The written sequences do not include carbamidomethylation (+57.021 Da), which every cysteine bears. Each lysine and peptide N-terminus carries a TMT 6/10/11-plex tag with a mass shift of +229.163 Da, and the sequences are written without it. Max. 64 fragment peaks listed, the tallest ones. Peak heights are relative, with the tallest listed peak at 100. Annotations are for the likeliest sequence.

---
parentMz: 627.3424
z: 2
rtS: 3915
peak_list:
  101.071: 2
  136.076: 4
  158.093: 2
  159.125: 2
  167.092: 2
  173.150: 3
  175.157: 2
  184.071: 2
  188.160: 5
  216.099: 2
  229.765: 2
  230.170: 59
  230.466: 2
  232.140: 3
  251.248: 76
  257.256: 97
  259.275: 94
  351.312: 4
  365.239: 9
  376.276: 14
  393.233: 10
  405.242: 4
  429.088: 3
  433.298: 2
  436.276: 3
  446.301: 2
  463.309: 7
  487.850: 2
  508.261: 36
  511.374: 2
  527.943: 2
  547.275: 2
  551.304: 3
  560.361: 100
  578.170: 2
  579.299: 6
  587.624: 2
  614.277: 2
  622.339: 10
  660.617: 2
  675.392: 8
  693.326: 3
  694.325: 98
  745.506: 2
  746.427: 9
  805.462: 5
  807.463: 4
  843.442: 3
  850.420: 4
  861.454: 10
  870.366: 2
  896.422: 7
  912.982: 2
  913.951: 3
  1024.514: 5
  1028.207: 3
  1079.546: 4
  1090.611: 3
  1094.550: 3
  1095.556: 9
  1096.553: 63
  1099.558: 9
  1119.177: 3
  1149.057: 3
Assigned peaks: {"y(1)": 376.276, "y(2)": 463.309, "y(3)": 560.361, "y(4)": 675.392, "y(5)": 746.427, "y(6)": 861.454, "b(1)": 393.233, "b(2)": 508.261, "b(3)": 579.299, "b(4)": 694.325, "y(6)-18": 843.442, "a(1)": 365.239, "a(3)": 551.304, "immonium Y": 136.076, "cleaved tag": 230.170}
Leading candidate: YDADPSK, probability 99%
Theoretical neutral mass: 1252.6705 Da | Error: -0.2 ppm | Cleavages seen: 6 of 6 | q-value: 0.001 | Protein: Actin-related protein 3 (MGAL_10B075823, A0A8B6HDJ4) | Location: 252-258 | Taxon: Mytilus galloprovincialis | Order not fixed by the main ion series: none

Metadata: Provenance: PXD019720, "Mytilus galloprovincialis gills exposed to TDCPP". Sample source (organism): Mytilus galloprovincialis. Sample details: run type: fraction series; material: gills; mixed conditions: control, solvent control (acetone) and TDCPP 10 µg/L at 7 and 28 days; extract: high pH reversed-phase peptide fraction; fraction: fraction 2. The proteins underwent trypsin digestion. Which instrument? LTQ Orbitrap Elite.